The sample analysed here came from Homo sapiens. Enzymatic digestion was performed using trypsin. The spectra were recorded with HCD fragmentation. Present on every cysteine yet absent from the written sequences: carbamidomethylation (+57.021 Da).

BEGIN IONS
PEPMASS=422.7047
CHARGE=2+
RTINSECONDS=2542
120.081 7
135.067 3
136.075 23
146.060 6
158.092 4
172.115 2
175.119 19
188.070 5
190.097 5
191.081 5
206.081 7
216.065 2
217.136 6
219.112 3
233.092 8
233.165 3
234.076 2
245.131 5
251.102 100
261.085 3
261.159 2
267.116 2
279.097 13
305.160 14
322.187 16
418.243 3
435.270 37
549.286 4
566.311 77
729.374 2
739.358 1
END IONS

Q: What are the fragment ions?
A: 251.102 a2, 566.311 y4, 435.270 y3, 136.075 imm Y, 175.119 y1, 322.187 y2, 305.160 y2-NH3, 279.097 b2, 120.081 imm F, 217.136 internal ML-CO, 245.131 internal ML, 158.092 y1-NH3, 549.286 y4-NH3, 233.165 internal LF-CO, 261.085 b2-H2O, 418.243 y3-NH3, 729.374 y5, 261.159 internal LF

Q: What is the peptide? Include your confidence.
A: DYMLFR, very strong, 99%

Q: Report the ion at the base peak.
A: The ion a2 gives the peak at m/z 251.102; it corresponds to the first 2 residues (DY), charge 1+, minus CO.

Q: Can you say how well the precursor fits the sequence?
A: The theoretical value, m/z 422.7047, yields a relative error of -0.1 ppm.

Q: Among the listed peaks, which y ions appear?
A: y1, y2, y3, y4 and y5.